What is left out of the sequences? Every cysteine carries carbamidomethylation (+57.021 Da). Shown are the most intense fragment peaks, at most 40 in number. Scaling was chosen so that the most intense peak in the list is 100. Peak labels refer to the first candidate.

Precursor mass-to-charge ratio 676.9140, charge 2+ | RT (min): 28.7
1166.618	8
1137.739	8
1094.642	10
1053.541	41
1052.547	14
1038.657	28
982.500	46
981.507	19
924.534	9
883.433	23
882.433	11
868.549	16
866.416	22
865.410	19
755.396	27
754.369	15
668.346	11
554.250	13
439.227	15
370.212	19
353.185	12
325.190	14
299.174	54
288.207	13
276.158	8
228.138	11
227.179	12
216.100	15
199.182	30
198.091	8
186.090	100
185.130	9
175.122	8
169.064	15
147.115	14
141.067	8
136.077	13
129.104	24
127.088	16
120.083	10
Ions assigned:
y1 +R: 175.12
y2 +L: 288.21
y7: 868.55
y9 +GL: 1038.66
b2 +NL: 228.14
Putative peptide: NLSGLVPIRDLR, probable
Modifications: none
Monoisotopic mass: 1351.7936 Da
Mass error: +14.7 ppm
Bond coverage: 5 of 11
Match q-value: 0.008
Protein: Isoform 4 of Inositol polyphosphate-4-phosphatase type I A (INPP4A, Q96PE3-4)
Position in protein: 906-917
Neutral mass: 1351.813 Da
Order not shown by the fragments: N1-L2, G4-L5, V6-D10

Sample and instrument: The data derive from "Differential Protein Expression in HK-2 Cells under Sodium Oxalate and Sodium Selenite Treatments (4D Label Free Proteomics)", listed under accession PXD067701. In terms of species, the sample is from Homo sapiens. Sample details: strain: HK-2; material: cells; treatment: sodium oxalate. Enzyme used for proteolysis: trypsin. Spectra were acquired by HCD fragmentation; the instrument was Q Exactive.